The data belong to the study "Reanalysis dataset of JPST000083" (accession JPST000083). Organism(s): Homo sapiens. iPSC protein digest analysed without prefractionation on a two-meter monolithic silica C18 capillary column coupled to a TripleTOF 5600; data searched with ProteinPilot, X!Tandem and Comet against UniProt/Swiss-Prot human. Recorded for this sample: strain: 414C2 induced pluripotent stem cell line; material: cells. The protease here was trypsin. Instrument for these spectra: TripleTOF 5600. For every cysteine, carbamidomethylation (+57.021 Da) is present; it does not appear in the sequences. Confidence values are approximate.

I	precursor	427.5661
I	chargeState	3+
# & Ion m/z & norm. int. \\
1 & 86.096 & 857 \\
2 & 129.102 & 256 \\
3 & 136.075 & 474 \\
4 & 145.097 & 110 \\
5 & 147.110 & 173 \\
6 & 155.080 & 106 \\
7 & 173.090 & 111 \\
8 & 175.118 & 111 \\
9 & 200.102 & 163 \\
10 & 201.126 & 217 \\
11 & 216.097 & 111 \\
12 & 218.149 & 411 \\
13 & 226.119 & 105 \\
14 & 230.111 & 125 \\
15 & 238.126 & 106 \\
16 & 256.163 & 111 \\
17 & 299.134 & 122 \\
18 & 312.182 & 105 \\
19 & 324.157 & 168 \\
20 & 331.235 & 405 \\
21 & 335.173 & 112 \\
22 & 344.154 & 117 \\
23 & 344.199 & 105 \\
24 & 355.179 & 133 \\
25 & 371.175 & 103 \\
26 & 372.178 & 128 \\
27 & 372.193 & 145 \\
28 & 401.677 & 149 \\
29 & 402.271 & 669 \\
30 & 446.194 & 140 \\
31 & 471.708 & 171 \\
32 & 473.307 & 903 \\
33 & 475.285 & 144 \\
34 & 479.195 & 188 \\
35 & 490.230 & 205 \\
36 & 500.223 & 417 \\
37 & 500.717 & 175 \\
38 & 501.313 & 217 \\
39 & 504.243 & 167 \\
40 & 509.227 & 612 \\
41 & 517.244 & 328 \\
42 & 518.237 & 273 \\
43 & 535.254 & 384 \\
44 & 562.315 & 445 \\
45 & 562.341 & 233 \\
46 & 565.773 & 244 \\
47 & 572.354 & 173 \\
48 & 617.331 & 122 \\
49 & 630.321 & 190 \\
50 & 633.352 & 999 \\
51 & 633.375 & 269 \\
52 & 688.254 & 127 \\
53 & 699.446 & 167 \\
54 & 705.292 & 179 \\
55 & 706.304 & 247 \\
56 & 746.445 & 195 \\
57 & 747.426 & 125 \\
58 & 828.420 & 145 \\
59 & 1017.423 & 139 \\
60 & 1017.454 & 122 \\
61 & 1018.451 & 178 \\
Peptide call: ATAGAYIASQTVK
Reliability: very strong
Elemental formula: C56H93N15O19
Theoretical neutral mass: 1279.6772 Da
Intensity explained: 36%
Organism: Homo sapiens
Annotation: y6 at 633.352 | imm. L/I at 86.096 | imm. Y at 136.075 | y5 at 562.315 | b6 at 535.254 | b6-H2O at 517.244 | y1-H2O at 129.102 | y7 at 746.445 | b7-H2O at 630.321 | y1 at 147.110 | AGA internal at 200.102 | b5 at 372.193 | y4 at 475.285 | TAG internal at 230.111 | b2 at 173.090 | a2 at 145.097 | b2-H2O at 155.080 | b3-H2O at 226.119